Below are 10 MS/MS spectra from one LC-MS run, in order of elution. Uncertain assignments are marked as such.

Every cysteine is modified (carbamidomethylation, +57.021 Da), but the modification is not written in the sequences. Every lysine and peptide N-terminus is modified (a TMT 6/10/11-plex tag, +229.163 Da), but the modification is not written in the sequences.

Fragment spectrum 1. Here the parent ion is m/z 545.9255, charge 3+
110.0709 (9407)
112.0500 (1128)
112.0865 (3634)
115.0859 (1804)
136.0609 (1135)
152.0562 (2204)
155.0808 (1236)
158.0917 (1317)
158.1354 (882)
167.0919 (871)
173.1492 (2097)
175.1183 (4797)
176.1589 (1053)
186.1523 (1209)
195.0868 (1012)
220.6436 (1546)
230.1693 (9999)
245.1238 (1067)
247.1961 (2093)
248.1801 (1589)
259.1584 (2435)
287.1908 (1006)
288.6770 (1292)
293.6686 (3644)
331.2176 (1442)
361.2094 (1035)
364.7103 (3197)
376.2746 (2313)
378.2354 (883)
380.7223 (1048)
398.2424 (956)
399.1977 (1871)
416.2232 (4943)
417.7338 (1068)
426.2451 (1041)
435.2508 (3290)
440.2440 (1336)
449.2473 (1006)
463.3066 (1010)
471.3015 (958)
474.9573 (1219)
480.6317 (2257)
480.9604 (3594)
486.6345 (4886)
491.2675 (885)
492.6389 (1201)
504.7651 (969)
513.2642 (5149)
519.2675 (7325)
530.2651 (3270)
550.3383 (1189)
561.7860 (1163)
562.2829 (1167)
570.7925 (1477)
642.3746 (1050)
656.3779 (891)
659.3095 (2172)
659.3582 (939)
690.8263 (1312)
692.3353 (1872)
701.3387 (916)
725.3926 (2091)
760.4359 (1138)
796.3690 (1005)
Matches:
- MRS(ph)VGHENPGSR (99%)
Peak annotations: 175.1183 [y1], 416.2232 [y4], 530.2651 [y5], 659.3095 [y6], 796.3690 [y7], 361.2094 [b1], 259.1584 [b2++], 158.0917 [y1-NH3], 245.1238 [y2-NH3], 399.1977 [y4-NH3], 293.6686 [b3-H3PO4++], 440.2440 [b6-H3PO4++], 504.7651 [b7-H3PO4++], 561.7860 [b8-H3PO4++], 513.2642 [prec-H3PO4+++], 110.0709 [immonium H], 112.0865 [immonium R-NH3], 230.1693 [intact tag], 562.2829 [b8-H3PO4++ iso1]

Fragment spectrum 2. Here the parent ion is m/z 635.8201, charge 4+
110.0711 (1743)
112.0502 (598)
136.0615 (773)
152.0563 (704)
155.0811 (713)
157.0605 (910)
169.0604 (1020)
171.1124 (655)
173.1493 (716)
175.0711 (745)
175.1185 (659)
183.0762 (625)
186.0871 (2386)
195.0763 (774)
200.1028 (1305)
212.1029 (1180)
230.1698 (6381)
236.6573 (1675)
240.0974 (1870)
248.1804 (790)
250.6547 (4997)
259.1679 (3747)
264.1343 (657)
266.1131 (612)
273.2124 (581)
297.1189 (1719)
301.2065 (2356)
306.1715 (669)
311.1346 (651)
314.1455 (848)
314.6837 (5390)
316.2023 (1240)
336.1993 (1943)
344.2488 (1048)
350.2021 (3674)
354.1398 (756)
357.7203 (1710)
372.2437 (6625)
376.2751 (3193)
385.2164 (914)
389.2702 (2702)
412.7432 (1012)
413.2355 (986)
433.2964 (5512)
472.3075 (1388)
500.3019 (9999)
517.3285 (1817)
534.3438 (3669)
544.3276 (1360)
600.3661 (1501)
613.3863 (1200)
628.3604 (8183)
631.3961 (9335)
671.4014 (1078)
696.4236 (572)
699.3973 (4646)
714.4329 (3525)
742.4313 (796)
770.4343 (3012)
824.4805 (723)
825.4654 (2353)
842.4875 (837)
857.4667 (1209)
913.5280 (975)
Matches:
- AAQQAASSSGQGQQAQT(ph)PTGK (99%)
Peak annotations: 376.2751 [y1], 433.2964 [y2], 534.3438 [y3], 631.3961 [y4], 316.2023 [y4++], 301.2065 [b1], 372.2437 [b2], 500.3019 [b3], 628.3604 [b4], 699.3973 [b5], 770.4343 [b6], 857.4667 [b7], 613.3863 [y4-H2O], 714.4329 [y5-H3PO4], 357.7203 [y5-H3PO4++], 842.4875 [y6-H3PO4], 913.5280 [y7-H3PO4], 273.2124 [a1], 344.2488 [a2], 472.3075 [a3], 600.3661 [a4], 671.4014 [a5], 157.0605 [int SS-H2O], 175.0711 [int SS], 186.0871 [int GQ], 200.1028 [int AQ], 314.1455 [int QGQ], 230.1698 [intact tag]

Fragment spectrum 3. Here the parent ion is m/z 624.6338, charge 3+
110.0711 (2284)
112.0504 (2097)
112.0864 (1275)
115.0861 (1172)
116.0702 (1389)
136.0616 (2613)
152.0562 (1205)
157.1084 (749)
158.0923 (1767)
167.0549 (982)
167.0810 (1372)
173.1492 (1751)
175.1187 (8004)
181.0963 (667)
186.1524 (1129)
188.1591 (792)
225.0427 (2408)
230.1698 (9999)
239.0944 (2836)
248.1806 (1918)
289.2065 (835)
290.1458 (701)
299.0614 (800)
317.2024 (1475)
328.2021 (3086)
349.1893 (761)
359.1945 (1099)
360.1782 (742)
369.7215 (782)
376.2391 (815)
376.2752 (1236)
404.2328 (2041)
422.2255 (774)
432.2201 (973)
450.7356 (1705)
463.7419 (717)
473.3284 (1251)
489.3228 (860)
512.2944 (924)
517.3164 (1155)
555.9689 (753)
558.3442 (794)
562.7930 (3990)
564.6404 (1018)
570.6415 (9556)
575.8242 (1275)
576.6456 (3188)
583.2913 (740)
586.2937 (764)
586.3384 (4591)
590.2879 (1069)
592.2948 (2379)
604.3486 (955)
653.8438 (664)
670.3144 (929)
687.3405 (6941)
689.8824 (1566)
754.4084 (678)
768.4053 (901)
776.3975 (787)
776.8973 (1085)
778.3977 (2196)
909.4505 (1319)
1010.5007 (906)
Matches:
- SSLSPT(ph)M(ox)RPGTGAER (50%)
- SSLS(ph)PTM(ox)RPGTGAER (45%)
The site of the modification is ambiguous.
Peak annotations (top candidate): 175.1187 [y1], 432.2201 [y4], 590.2879 [y6], 687.3405 [y7], 422.2255 [y8++], 317.2024 [b1], 404.2328 [b2], 517.3164 [b3], 604.3486 [b4], 670.3144 [b10++], 157.1084 [y1-H2O], 158.0923 [y1-NH3], 586.3384 [b4-H2O], 289.2065 [a1], 376.2391 [a2], 489.3228 [a3], 112.0864 [immonium R-NH3], 230.1698 [intact tag]

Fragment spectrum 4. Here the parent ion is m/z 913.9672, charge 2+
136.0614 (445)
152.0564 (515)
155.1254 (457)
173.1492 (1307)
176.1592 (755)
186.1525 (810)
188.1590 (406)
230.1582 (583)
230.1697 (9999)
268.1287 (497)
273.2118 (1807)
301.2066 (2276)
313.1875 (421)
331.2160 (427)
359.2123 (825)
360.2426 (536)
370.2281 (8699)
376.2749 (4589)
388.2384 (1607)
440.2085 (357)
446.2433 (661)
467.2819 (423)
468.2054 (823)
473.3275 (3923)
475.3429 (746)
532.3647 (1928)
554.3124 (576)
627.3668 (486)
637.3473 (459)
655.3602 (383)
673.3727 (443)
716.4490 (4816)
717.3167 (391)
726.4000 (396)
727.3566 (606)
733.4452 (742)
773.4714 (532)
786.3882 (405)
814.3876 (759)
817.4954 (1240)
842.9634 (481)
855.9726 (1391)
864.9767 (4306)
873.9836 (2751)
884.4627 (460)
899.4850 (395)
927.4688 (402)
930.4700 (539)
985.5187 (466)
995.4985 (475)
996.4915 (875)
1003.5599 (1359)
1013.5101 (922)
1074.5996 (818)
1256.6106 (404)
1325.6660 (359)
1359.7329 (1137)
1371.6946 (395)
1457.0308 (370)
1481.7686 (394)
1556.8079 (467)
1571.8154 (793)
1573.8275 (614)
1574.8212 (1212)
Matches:
- AS(ph)PSTAGETPSGVK (98%)
Peak annotations: 376.2749 [y1], 475.3429 [y2], 532.3647 [y3], 716.4490 [y5], 817.4954 [y6], 1003.5599 [y8], 1074.5996 [y9], 1359.7329 [y12], 301.2066 [b1], 468.2054 [b2], 370.2281 [b2-H3PO4], 467.2819 [b3-H3PO4], 554.3124 [b4-H3PO4], 655.3602 [b5-H3PO4], 726.4000 [b6-H3PO4], 1013.5101 [b9-H3PO4], 273.2118 [a1], 440.2085 [a2], 864.9767 [prec-H3PO4++], 230.1697 [intact tag]

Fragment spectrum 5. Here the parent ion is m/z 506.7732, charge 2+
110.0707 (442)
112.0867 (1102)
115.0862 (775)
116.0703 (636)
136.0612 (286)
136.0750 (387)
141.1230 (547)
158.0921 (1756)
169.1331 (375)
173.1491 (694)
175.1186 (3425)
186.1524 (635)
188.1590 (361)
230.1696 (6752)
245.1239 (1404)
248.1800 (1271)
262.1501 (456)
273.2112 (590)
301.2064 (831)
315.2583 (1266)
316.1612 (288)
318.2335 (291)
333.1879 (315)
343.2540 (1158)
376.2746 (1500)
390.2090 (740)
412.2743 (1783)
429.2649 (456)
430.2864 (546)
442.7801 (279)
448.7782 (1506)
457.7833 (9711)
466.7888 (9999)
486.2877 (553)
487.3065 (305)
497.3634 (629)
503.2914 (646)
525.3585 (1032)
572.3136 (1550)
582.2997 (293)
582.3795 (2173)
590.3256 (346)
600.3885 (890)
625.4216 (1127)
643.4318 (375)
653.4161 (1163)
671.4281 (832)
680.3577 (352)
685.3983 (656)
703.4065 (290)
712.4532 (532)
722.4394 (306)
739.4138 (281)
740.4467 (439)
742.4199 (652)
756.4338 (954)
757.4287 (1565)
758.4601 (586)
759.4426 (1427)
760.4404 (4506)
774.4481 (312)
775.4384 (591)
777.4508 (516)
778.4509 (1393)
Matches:
- LS(ph)LGASR (90%)
- IS(ph)LGASR (10%)
The I/L forms fit the peaks equally well.
Peak annotations (top candidate): 175.1186 [y1], 262.1501 [y2], 333.1879 [y3], 390.2090 [y4], 503.2914 [y5], 343.2540 [b1], 680.3577 [b4], 158.0921 [y1-NH3], 245.1239 [y2-NH3], 316.1612 [y3-NH3], 572.3136 [y6-H3PO4], 412.2743 [b2-H3PO4], 525.3585 [b3-H3PO4], 582.3795 [b4-H3PO4], 653.4161 [b5-H3PO4], 740.4467 [b6-H3PO4], 315.2583 [a1], 457.7833 [prec-H3PO4++], 112.0867 [immonium R-NH3], 230.1696 [intact tag]

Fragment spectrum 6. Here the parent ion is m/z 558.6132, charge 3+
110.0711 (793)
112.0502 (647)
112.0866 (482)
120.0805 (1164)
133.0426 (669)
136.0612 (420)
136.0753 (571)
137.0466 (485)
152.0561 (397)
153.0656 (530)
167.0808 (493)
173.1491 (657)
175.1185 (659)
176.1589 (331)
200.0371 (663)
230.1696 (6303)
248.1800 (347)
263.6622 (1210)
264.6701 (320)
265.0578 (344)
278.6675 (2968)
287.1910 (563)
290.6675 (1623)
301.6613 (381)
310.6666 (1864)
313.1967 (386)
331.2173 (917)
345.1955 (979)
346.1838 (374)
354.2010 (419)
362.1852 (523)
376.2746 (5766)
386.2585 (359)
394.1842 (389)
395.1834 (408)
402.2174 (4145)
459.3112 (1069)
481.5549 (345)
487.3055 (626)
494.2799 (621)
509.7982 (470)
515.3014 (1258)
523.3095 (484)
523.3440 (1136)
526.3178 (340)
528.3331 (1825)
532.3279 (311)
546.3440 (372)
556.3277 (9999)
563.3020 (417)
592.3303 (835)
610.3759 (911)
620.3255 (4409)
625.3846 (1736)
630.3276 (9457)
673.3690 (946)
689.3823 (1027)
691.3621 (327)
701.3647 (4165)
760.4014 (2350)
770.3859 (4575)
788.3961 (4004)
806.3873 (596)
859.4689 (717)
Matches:
- GDLDASVPS(ph)M(ox)K (99%)
Peak annotations: 376.2746 [y1], 523.3095 [y2], 394.1842 [y4++], 287.1910 [b1], 402.2174 [b2], 515.3014 [b3], 630.3276 [b4], 701.3647 [b5], 788.3961 [b6], 459.3112 [y2-CH4SO], 592.3303 [y3-H3PO4], 689.3823 [y4-H3PO4], 345.1955 [y4-H3PO4++], 362.1852 [y4-CH4SO++], 770.3859 [b6-H2O], 487.3055 [a3], 673.3690 [a5], 760.4014 [a6], 265.0578 [int PS(ph)], 230.1696 [intact tag]

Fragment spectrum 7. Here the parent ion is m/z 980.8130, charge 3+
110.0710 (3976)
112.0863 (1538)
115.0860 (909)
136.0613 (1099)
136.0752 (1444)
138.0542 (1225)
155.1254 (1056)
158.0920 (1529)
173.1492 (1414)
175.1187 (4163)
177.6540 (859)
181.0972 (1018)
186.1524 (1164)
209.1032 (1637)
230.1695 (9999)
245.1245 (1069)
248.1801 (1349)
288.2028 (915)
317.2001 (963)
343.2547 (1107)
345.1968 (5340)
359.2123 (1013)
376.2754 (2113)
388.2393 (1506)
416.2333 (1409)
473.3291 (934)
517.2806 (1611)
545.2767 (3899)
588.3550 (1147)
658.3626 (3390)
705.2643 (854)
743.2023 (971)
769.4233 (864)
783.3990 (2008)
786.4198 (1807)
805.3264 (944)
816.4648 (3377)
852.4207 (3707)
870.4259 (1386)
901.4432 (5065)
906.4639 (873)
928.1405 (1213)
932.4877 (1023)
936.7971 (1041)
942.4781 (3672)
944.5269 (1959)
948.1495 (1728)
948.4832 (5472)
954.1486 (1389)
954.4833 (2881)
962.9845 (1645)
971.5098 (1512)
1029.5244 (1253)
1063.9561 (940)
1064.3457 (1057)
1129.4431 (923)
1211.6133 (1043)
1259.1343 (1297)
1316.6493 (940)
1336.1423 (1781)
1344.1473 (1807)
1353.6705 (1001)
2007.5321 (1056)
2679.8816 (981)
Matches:
- DAELQDQEFGKRDS(ph)LGTYSSR (95%)
Peak annotations: 175.1187 [y1], 783.3990 [y7], 345.1968 [b1], 416.2333 [b2], 545.2767 [b3], 658.3626 [b4], 786.4198 [b5], 901.4432 [b6], 158.0920 [y1-NH3], 245.1245 [y2-NH3], 852.4207 [y8-H3PO4], 769.4233 [y12-H3PO4++], 971.5098 [y15-H3PO4++], 317.2001 [a1], 388.2393 [a2], 517.2806 [a3], 948.1495 [prec-H3PO4+++], 112.0863 [immonium R-NH3], 136.0752 [immonium Y], 230.1695 [intact tag], 948.4832 [prec-H3PO4+++ iso1]

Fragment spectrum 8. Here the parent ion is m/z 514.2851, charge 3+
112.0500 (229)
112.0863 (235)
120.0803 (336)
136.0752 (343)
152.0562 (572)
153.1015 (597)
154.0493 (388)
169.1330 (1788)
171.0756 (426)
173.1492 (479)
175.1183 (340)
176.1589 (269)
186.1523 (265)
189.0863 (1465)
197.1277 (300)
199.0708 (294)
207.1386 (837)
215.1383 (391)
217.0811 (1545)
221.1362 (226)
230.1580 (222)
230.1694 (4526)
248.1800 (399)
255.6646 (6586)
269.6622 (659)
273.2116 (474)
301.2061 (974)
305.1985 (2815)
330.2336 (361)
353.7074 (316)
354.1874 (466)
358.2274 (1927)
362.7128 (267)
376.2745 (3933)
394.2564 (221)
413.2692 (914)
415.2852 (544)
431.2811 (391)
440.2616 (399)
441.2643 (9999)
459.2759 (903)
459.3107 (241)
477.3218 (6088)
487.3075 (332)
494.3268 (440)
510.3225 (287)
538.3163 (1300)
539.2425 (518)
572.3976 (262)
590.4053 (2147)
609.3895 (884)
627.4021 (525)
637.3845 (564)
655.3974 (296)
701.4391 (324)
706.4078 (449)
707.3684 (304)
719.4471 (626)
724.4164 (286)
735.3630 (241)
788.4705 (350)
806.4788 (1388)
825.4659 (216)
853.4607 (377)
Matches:
- AGT(ph)PVSELTK (99%)
Peak annotations: 376.2745 [y1], 477.3218 [y2], 590.4053 [y3], 719.4471 [y4], 806.4788 [y5], 301.2061 [b1], 358.2274 [b2], 539.2425 [b3], 735.3630 [b5], 459.3107 [y2-H2O], 230.1580 [y2-H2O++], 572.3976 [y3-H2O], 701.4391 [y4-H2O], 788.4705 [y5-H2O], 441.2643 [b3-H3PO4], 538.3163 [b4-H3PO4], 637.3845 [b5-H3PO4], 724.4164 [b6-H3PO4], 853.4607 [b7-H3PO4], 273.2116 [a1], 330.2336 [a2], 707.3684 [a5], 169.1330 [int PV-CO], 189.0863 [int SE-CO], 197.1277 [int PV], 199.0708 [int SE-H2O], 215.1383 [int LT], 217.0811 [int SE], 230.1694 [intact tag]

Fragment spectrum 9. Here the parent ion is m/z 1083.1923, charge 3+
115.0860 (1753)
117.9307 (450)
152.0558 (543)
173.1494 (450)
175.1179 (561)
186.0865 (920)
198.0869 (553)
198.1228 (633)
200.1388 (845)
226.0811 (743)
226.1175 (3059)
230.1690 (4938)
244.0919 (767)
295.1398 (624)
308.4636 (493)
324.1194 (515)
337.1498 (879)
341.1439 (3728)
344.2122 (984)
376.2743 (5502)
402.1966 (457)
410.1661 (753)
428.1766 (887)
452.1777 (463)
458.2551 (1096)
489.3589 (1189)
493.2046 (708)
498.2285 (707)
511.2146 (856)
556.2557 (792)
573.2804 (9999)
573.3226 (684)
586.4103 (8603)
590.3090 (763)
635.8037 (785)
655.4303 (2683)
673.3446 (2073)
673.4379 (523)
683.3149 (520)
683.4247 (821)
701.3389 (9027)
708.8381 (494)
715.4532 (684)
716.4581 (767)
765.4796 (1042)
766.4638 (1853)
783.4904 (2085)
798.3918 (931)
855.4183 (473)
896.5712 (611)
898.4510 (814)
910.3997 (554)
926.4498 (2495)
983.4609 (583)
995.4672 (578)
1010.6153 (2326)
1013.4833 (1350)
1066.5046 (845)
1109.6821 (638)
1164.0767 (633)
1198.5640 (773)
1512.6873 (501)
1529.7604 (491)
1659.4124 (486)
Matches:
- NNDQPQSANANEPQDSTVNLQS(ph)PLK (99%)
Peak annotations: 376.2743 [y1], 489.3589 [y2], 586.4103 [y3], 344.2122 [b1], 458.2551 [b2], 573.2804 [b3], 701.3389 [b4], 798.3918 [b5], 926.4498 [b6], 1013.4833 [b7], 1198.5640 [b9], 1512.6873 [b12], 655.4303 [y4-H3PO4], 783.4904 [y5-H3PO4], 896.5712 [y6-H3PO4], 1010.6153 [y7-H3PO4], 1109.6821 [y8-H3PO4], 556.2557 [b3-NH3], 995.4672 [b7-H2O], 1066.5046 [b8-H2O], 673.3446 [a4], 898.4510 [a6], 186.0865 [int AN], 198.1228 [int QP-CO], 226.1175 [int QP], 244.0919 [int DQ], 341.1439 [int DQP], 402.1966 [int STVN], 428.1766 [int PQDS], 498.2285 [int PQSAN], 230.1690 [intact tag]

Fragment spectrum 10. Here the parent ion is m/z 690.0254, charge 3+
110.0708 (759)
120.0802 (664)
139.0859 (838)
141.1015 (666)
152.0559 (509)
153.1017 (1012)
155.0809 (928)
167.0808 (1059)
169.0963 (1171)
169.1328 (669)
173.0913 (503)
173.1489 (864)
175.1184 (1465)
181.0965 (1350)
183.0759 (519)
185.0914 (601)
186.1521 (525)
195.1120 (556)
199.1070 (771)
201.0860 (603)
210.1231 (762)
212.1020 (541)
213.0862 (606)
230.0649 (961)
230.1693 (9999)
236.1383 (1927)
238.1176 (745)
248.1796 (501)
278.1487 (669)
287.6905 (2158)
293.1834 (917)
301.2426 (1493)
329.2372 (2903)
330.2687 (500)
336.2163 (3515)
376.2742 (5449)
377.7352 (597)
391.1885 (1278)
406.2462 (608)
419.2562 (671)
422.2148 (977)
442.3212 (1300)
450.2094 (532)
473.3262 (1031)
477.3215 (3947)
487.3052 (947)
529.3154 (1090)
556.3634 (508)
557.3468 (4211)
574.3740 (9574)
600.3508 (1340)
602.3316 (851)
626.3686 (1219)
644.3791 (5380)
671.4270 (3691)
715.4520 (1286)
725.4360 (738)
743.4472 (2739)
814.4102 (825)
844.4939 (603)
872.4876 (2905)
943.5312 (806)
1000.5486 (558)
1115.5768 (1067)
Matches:
- VLDSVEAGDTT(ph)PPTK (85%)
- VLDSVEAGDT(ph)TPPTK (10%)
The site of the modification is ambiguous.
Peak annotations (top candidate): 376.2742 [y1], 477.3215 [y2], 574.3740 [y3], 287.6905 [y3++], 671.4270 [y4], 336.2163 [y4++], 329.2372 [b1], 442.3212 [b2], 557.3468 [b3], 644.3791 [b4], 743.4472 [b5], 872.4876 [b6], 943.5312 [b7], 1000.5486 [b8], 1115.5768 [b9], 556.3634 [y3-H2O], 377.7352 [y5-H3PO4++], 626.3686 [b4-H2O], 725.4360 [b5-H2O], 301.2426 [a1], 715.4520 [a5], 844.4939 [a6], 173.0913 [int EA-CO], 181.0965 [int PT-H2O], 183.0759 [int EA-H2O], 195.1120 [int PP], 199.1070 [int PT], 201.0860 [int EA], 230.1693 [intact tag]

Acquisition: The sample was taken from Homo sapiens. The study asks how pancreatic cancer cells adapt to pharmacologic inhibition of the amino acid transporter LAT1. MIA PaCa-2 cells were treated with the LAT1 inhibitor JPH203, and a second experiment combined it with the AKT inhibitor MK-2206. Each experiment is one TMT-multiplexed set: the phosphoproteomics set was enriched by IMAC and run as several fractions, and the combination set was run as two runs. Proteins were cut into peptides with trypsin. Instrument of acquisition: Q Exactive.